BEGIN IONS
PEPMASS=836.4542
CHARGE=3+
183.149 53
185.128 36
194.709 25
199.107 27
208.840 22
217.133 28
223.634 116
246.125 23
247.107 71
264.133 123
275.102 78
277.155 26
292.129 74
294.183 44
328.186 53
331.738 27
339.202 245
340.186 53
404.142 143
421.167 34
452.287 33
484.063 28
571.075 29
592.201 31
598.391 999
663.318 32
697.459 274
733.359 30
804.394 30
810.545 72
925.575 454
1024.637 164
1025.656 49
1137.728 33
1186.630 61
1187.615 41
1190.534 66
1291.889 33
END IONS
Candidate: QYEMGVEKLEYLVDIVPLQLK
Est. probability: 0.90
Chemical formula: C116H187N25O34S
Mass error: +0.6 ppm
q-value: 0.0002
Source protein: Uncharacterized protein (NVIE_029740, A0A060HP32)
Position in protein: 122-142
Organism: Nitrososphaera viennensis
Precursor neutral mass: 2506.341 Da
Stretches of unproven order: Q1-Y2, M4-Y11, P17-K21
Peak annotations: y_5 598.391 | y_8 925.575 | y_6 697.459 | internal PLQ 339.202 | y_9 1024.637 | b_3-NH3 404.142 | a_2 264.133 | b_2-NH3 275.102 | b_2 292.129 | y_7 810.545 | b_10-NH3 1190.534 | internal LVD 328.186 | b_3 421.167 | y_10 1137.728 | internal PLQL 452.287 | b_5-NH3 592.201 | b_12-H2O^2 733.359 | internal YL 277.155

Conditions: Biological source: Nitrososphaera viennensis EN76. Sample details: strain: EN76; material: cells; treatment: copper limitation (TETA chelator); time: 13 days; extract: TRIzol protein extract. Digestion was done with trypsin. Which instrument? Q Exactive Plus. Peaks come from MaxQuant's processed lists, in which most multiply charged fragments are given as 1+.